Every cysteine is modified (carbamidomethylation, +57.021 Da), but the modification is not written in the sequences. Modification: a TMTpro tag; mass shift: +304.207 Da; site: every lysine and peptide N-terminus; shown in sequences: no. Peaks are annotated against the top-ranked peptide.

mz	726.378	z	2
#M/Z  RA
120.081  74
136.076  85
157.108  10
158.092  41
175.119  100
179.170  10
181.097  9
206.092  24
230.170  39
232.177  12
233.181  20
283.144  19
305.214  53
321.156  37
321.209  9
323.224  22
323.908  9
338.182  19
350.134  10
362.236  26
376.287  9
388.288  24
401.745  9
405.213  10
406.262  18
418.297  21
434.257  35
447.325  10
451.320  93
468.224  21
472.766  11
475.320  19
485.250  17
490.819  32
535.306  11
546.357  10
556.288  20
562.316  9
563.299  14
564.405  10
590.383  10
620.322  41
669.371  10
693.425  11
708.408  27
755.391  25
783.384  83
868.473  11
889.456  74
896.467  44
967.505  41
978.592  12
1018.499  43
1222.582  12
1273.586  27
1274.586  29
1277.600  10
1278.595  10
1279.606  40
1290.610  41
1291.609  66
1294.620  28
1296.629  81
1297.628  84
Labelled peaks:
175.119	y1 +R
338.182	y2 +Y
485.250	y3 +F
556.288	y4 +A
669.371	y5 +L
889.456	y7 +GY
1018.499	y8 +E
434.257	b1 +E
563.299	b2 +E
620.322	b3 +G
783.384	b4 +Y
896.467	b5 +L
967.505	b6 +A
157.108	y1-H2O
158.092	y1-NH3
321.156	y2-NH3
468.224	y3-NH3
406.262	a1
535.306	a2
755.391	a4
868.473	a5
350.134	int(EGY)
405.213	int(GYLA)
120.081	Imm-F
136.076	Imm-Y
305.214	intact tag
Peptide: EEGYLAFYR, probability 99%
Modified residues: only the fixed ones; Molecular formula: C62[13C]7H99N13[15N]2O19; Calculated monoisotopic mass: 1450.7417 Da; Intensity explained: 50%; From protein: Solute carrier family 25 member 33 (Slc25a33, B2RZ89); Order not shown by the fragments: none

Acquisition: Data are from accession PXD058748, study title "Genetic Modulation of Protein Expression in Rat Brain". The sample was prepared from Rattus norvegicus. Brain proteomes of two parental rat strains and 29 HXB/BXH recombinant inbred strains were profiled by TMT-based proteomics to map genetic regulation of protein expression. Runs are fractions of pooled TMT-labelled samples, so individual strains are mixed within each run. Digestion protease: trypsin. The peptide ions were fragmented by HCD; the mass spectrometer was Orbitrap Fusion.